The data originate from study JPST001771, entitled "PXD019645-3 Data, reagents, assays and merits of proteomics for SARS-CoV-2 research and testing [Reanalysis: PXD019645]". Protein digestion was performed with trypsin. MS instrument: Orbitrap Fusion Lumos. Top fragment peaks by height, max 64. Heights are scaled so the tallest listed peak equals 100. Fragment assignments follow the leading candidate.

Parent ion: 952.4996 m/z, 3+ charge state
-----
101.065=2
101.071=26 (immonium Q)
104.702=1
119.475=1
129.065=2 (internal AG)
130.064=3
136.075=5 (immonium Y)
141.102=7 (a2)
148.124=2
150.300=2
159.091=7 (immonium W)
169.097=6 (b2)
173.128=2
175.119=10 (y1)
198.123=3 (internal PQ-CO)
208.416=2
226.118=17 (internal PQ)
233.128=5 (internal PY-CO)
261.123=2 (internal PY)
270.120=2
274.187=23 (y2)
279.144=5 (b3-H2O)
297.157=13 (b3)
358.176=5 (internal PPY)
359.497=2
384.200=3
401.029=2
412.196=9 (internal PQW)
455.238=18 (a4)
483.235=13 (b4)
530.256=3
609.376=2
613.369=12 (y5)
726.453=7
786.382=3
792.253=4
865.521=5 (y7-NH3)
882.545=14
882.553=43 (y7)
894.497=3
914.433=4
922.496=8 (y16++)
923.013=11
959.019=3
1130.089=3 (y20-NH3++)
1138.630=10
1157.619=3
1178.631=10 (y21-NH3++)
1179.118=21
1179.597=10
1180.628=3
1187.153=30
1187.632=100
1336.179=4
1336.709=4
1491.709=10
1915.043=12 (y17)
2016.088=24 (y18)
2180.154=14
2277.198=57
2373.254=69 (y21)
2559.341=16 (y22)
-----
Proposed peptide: APQWPPYTAGAQQYVSLDLRPLEVR (prob. 90%)
Modifications: none
Elemental formula: C131H199N35O37
Intensity explained: 52%
Backbone bonds with an ion: 10 of 24
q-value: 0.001
Stretches of unproven order: A1-P2, P5-Y7, G10-D18, L19-R20, P21-E23